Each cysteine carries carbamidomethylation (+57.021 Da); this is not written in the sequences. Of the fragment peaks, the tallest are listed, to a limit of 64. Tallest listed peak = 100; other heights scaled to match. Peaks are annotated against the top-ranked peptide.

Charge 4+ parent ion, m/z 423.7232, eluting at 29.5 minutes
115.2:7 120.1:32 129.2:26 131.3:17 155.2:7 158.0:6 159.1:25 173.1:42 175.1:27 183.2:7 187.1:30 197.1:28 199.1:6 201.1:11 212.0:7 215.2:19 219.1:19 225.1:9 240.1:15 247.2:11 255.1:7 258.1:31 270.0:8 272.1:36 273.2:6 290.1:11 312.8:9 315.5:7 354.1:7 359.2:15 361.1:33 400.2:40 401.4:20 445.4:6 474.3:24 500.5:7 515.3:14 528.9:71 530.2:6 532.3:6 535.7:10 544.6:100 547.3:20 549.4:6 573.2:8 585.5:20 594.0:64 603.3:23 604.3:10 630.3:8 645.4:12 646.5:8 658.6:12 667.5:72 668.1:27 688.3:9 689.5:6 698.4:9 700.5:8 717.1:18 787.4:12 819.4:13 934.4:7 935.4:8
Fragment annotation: 175.1 y1, 272.1 y2, 400.2 y3, 515.3 y4, 258.1 y4++, 630.3 y5, 544.6 y9++, 594.0 y10++, 667.5 y11++, 445.4 y11+++, 717.1 y12++, 159.1 b2, 359.2 b4, 158.0 y1-NH3, 255.1 y2-NH3, 474.3 b9++ or b13+++, 120.1 immonium F
Plausible peptides:
1. TGTVFVSVRDDDKPR	very strong, 99%
Mods: none; Molecular formula: C72H118N22O25; Theoretical neutral mass: 1690.8638 Da; Intensity explained: 43%; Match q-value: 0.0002; Observed mass: 1690.864 Da; Stretches of unproven order: T1-G2, S7-D10

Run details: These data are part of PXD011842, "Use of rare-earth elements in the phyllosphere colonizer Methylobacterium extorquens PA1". Taxon: Methylorubrum extorquens PA1. Sample conditions: strain: PA1; material: bacterial cells. The proteins underwent trypsin digestion. Acquired on Orbitrap Fusion with HCD. Fragment tolerance: 0.5 m/z.